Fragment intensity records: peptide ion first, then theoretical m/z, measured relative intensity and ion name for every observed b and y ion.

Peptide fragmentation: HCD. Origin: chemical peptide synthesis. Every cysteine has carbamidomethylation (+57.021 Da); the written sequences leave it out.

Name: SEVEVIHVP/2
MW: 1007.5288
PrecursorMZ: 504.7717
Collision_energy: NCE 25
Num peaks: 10
116.071 19 y1
217.082 100 b2
316.150 18 b3
396.734 23 y7 2+
445.193 19 b4
465.282 12 y4
564.350 23 y5
693.393 43 y6
792.461 54 y7
893.473 12 b8

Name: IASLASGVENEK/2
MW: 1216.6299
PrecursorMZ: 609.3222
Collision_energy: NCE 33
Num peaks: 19
147.113 5 y1
185.128 68 b2
272.160 62 b3
276.155 6 y2
381.685 1 y7 2+
385.245 4 b4
390.198 30 y3
417.204 1 y8 2+
456.282 2 b5
473.746 1 y9 2+
519.241 28 y4
543.314 1 b6
618.309 10 y5
675.331 39 y6
762.363 90 y7
833.400 100 y8
946.484 18 y9
1033.516 52 y10
1104.553 22 y11

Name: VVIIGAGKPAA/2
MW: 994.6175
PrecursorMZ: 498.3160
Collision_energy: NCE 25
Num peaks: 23
161.092 1 y2
199.144 62 b2
258.145 10 y3
312.228 61 b3
342.706 5 y8 2+
369.747 1 b8 2+
386.240 2 y4
399.248 17 y9 2+
418.274 1 b9 2+
425.312 11 b4
443.261 13 y5
448.782 1 y10 2+
453.792 1 b10 2+
482.334 2 b5
514.298 12 y6
553.371 2 b6
571.320 100 y7
610.392 1 b7
684.404 49 y8
738.487 1 b8
797.488 32 y9
896.556 1 y10
906.577 1 b10

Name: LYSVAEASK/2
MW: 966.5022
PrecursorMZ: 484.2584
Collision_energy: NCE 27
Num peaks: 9
147.113 16 y1
234.145 3 y2
277.155 17 b2
364.187 4 b3
434.225 5 y4
505.262 16 y5
604.330 11 y6
691.362 100 y7
854.425 19 y8

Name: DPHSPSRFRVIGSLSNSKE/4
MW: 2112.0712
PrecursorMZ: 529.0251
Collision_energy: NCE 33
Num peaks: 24
148.060 67 y1
213.087 12 b2
276.155 46 y2
339.177 2 y6 2+
350.146 15 b3
363.187 14 y3
467.746 3 y9 2+
477.230 10 y4
517.279 7 b14 3+
517.280 7 y10 2+
546.290 45 b15 3+
559.641 12 y15 3+
564.262 21 y5
584.304 7 b16 3+
588.651 80 y16 3+
595.330 5 y11 2+
634.338 100 y17 3+
668.865 3 y12 2+
718.873 15 b13 2+
775.415 11 b14 2+
790.431 3 y14 2+
818.931 59 b15 2+
838.958 5 y15 2+
875.953 15 b16 2+

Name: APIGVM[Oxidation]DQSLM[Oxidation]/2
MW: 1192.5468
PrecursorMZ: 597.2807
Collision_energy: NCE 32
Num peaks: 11
166.053 100 y1
169.097 4 b2
279.137 9 y2
282.181 1 b3
339.203 2 b4
366.169 1 y3
438.271 3 b5
585.307 3 b6
700.333 4 b7
828.392 4 b8
915.424 6 b9

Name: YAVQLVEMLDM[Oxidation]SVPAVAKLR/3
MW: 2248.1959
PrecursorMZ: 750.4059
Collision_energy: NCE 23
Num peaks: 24
175.119 5 y1
235.108 59 b2
288.203 2 y2
334.176 27 b3
377.750 27 y7 2+
427.285 2 y8 2+
462.235 20 b4
544.318 5 y10 2+
575.319 31 b5
601.832 14 y11 2+
658.374 14 y12 2+
674.387 24 b6
723.894 25 y13 2+
754.493 60 y7
788.415 68 y14 2+
803.430 8 b7
837.950 100 y15 2+
894.492 86 y16 2+
934.470 6 b8
958.521 89 y17 2+
1008.055 50 y18 2+
1043.574 16 y19 2+
1047.554 5 b9
1202.656 2 y11

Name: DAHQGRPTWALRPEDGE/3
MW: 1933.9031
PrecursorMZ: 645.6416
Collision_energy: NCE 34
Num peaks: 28
148.060 73 y1
187.071 18 b2
205.082 10 y2
255.109 5 b5 2+
320.109 3 y3
324.130 53 b3
333.159 11 b6 2+
381.686 1 b7 2+
432.210 7 b8 2+
452.189 10 b4
525.249 5 b9 2+
546.204 14 y5
560.768 7 b10 2+
587.280 4 y10 2+
617.310 7 b11 2+
635.807 2 y11 2+
695.360 4 b12 2+
702.305 5 y6
713.857 4 y12 2+
742.368 71 y13 2+
806.397 100 y14 2+
815.389 9 y7
865.922 3 b15 2+
874.927 17 y15 2+
886.427 13 y8
894.432 17 b16 2+
1072.506 4 y9
1270.606 6 y11